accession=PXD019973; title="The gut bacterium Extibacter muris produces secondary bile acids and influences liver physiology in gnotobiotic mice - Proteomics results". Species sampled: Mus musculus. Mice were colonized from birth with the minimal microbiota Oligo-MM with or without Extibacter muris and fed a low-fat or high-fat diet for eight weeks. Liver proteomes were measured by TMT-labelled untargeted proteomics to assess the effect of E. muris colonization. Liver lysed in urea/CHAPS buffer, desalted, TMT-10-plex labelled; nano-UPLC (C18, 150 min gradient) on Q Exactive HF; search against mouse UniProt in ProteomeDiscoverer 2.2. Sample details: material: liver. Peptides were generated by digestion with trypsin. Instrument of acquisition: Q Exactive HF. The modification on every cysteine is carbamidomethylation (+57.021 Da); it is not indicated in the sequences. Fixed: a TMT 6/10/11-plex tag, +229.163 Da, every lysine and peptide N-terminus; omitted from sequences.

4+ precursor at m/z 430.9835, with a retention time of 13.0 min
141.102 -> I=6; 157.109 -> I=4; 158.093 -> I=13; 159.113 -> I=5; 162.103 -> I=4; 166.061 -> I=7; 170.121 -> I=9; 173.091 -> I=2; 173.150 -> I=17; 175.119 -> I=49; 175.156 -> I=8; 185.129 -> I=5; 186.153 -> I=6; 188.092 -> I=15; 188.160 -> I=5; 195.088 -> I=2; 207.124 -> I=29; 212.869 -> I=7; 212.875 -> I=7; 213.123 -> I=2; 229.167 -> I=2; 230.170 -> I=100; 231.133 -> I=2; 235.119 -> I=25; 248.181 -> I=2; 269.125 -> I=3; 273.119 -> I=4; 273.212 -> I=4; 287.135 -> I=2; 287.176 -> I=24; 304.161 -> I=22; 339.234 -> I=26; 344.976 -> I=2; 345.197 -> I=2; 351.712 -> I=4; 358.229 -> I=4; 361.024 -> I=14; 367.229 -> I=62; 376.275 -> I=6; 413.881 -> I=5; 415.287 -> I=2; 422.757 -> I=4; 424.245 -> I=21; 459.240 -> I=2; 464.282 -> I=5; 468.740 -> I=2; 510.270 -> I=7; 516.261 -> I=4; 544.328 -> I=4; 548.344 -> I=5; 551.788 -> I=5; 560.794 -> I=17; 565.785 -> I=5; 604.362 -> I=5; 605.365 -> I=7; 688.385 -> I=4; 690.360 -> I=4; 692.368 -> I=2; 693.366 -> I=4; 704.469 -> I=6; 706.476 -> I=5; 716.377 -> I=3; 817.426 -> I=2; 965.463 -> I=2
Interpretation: HPHTGDGKEER (99%)
Theoretical neutral mass: 1719.9058 Da
Error: -0.5 ppm
Matched intensity: 52%
Cleavages seen: 7 of 10
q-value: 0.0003
Protein: Death-associated protein 1 (Dap, Q91XC8)
Species: Mus musculus
Peak assignments: 230.170 -> intact tag | 367.229 -> b(1) | 175.119 -> y(1) | 339.234 -> a(1) | 304.161 -> y(2) | 424.245 -> y(5)++ | 560.794 -> y(8)++ | 158.093 -> y(1)-NH3 | 510.270 -> y(7)++ | 551.788 -> y(8)-H2O++ | 464.282 -> b(2) | 544.328 -> internal GKE | 157.109 -> y(1)-H2O | 287.135 -> y(2)-NH3